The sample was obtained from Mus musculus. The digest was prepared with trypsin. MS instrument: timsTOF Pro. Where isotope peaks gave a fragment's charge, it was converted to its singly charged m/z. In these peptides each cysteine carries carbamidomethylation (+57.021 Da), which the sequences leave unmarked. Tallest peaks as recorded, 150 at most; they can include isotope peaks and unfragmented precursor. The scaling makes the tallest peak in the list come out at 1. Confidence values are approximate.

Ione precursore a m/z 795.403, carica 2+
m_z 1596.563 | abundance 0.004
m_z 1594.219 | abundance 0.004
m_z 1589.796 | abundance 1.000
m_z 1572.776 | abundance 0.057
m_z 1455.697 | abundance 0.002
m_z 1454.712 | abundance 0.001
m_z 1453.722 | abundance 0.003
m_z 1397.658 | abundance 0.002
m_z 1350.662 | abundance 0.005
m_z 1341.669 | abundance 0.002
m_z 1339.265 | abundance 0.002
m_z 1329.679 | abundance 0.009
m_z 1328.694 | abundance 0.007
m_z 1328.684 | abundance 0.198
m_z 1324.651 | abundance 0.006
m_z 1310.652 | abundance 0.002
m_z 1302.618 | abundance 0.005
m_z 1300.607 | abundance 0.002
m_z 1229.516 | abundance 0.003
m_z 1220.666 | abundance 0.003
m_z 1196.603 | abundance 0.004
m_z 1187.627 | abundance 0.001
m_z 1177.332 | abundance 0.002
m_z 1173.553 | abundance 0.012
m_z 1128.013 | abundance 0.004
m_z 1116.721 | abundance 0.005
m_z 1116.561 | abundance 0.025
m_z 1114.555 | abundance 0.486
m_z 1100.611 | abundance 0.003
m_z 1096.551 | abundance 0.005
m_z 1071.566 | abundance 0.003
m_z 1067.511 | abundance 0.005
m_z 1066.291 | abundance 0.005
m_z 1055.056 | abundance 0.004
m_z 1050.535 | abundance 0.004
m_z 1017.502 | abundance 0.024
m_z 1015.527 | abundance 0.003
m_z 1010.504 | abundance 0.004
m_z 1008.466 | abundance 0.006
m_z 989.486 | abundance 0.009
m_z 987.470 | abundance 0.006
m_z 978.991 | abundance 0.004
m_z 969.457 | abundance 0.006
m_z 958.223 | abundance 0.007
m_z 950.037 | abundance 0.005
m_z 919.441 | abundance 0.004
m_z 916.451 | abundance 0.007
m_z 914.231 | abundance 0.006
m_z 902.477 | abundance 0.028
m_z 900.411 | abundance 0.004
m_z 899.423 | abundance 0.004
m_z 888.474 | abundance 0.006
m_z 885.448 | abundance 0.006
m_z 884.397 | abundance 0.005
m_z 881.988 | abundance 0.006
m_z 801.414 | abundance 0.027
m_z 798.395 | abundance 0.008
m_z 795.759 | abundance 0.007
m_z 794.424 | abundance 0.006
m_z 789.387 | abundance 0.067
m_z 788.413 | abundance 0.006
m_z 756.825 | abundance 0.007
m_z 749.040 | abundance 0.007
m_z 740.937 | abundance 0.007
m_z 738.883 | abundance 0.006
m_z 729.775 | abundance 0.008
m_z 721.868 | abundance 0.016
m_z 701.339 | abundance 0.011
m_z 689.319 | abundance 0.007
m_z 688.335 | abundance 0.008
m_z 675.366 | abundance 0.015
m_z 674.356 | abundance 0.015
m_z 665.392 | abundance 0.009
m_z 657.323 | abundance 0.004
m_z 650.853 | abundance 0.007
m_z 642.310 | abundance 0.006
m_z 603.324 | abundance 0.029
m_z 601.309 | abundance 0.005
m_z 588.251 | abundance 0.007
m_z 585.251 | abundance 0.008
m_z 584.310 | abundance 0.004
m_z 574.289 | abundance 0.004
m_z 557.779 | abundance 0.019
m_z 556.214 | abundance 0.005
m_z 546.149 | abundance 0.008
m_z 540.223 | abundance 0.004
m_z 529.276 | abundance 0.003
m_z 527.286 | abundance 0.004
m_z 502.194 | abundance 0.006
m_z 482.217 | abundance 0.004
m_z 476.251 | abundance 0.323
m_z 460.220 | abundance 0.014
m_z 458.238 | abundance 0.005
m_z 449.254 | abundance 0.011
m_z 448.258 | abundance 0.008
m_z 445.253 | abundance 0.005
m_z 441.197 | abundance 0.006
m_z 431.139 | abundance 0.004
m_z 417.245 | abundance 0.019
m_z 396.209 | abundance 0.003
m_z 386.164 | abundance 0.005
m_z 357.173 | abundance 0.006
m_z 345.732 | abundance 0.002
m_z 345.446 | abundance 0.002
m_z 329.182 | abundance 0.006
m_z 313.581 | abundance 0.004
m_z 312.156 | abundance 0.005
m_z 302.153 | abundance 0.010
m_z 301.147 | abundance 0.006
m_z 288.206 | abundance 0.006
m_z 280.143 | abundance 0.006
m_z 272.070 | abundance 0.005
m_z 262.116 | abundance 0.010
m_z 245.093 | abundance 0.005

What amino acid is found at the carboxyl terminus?
Arginine (R).

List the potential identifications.
FNK(+86.04)PDIDAWELR
Match confidence: very likely

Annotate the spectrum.
b_2-NH3 245.093, b_2 262.116, y_2 288.206, internal-NK(+86.04) 329.182, y_3 417.245, internal-PDID 441.197, a_3 448.258, b_3-H2O 458.238, b_3 476.251, internal-DAWE 502.194, y_9^2 557.779, y_4 603.324, y_5 674.356, b_5 688.335, y_11^2 721.868, y_6 789.387, b_6 801.414, y_7-NH3 885.448, b_7-NH3 899.423, y_7 902.477, b_7 916.451, b_8-H2O 969.457, b_8 987.470, y_8 1017.502, y_9-H2O 1096.551, y_9 1114.555, b_9 1173.553, y_10 1328.684, y_10 13C 1329.679, b_11-H2O 1397.658, prec 1589.796

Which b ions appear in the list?
b2, b3, b5, b6, b7, b8 and b9.

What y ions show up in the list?
y2, y3, y4, y5, y6, y7, y8, y9, y10 and y11.